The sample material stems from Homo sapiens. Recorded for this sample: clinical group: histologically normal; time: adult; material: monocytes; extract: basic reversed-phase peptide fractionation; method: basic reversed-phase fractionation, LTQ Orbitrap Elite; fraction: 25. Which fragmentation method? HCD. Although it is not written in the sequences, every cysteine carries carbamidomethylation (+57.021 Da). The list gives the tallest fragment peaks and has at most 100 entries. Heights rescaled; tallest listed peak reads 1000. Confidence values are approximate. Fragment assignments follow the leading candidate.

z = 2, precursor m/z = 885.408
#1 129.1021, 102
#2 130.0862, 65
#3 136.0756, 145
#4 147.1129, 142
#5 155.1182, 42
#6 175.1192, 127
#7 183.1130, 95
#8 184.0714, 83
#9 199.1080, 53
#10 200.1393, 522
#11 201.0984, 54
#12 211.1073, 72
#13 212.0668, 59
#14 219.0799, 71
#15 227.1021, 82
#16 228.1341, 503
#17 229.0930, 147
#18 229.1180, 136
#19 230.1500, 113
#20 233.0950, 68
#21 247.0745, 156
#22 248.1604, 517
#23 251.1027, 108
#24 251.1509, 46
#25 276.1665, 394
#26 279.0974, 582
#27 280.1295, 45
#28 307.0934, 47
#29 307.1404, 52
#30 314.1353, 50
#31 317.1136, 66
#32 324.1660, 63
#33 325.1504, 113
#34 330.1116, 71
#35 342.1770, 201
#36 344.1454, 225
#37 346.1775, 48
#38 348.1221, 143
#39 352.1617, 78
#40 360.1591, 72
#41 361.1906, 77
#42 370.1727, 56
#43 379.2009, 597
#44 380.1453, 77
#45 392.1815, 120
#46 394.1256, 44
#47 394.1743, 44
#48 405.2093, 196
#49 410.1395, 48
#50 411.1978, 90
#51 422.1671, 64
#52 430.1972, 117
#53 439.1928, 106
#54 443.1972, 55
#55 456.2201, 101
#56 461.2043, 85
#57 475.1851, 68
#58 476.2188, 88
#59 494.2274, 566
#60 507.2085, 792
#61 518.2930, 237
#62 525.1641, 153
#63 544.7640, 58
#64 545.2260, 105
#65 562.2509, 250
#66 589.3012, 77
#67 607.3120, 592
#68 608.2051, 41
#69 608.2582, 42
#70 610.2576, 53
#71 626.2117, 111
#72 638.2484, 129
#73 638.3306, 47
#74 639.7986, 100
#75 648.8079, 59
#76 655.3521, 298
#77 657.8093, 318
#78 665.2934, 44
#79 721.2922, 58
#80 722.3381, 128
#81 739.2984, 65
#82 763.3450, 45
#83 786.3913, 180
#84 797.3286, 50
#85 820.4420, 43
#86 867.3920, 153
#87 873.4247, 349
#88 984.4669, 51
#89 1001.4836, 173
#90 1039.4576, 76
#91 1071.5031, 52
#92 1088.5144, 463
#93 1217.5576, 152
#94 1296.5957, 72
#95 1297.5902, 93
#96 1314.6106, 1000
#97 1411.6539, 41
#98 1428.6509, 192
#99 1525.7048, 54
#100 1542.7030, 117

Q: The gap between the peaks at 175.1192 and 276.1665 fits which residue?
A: Gap: 101.0473 | Match: threonine (T) | Residue mass: 101.0477

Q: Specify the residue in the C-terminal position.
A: It is arginine (R).

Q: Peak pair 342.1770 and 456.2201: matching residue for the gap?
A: The spacing comes out at 114.0431. That corresponds to asparagine (N), residue mass 114.0429.

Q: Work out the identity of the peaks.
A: 175.1192 y1 +R | 276.1665 y2 +T | 405.2093 y3 +E | 518.2930 y4 +L | 655.3521 y5 +H | 786.3913 y6 +M | 873.4247 y7 +S | 1001.4836 y8 +Q | 1088.5144 y9 +S | 544.7640 y9^2 | 1217.5576 y10 +E | 1314.6106 y11 +P | 657.8093 y11^2 | 1428.6509 y12 +N | 1542.7030 y13 +N | 228.1341 b2 +NL | 342.1770 b3 +N | 456.2201 b4 +N | 638.3306 y5-NH3 | 1296.5957 y11-H2O | 1297.5902 y11-NH3 | 648.8079 y11-H2O^2 | 763.3450 y13-NH3^2 | 211.1073 b2-NH3 | 324.1660 b3-H2O | 325.1504 b3-NH3 | 439.1928 b4-NH3 | 665.2934 b6-NH3 | 200.1393 a2 | 199.1080 internal-PE-CO | 201.0984 internal-NN-CO | 219.0799 internal-SM | 227.1021 internal-PE | 229.0930 internal-NN | 251.1509 internal-HL | 314.1353 internal-PES

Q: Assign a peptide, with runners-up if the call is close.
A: NLNNPESQSMHLETR
Confidence: 0.90
Alternative assignments: none

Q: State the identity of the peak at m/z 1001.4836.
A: m/z 1001.4836, ion y8, the last 8 residues (QSMHLETR), charge 1+.

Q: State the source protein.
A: Eukaryotic translation initiation factor 3 subunit A (EIF3A, Q14152), residues 219 to 233.

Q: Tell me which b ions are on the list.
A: b2, b3 and b4.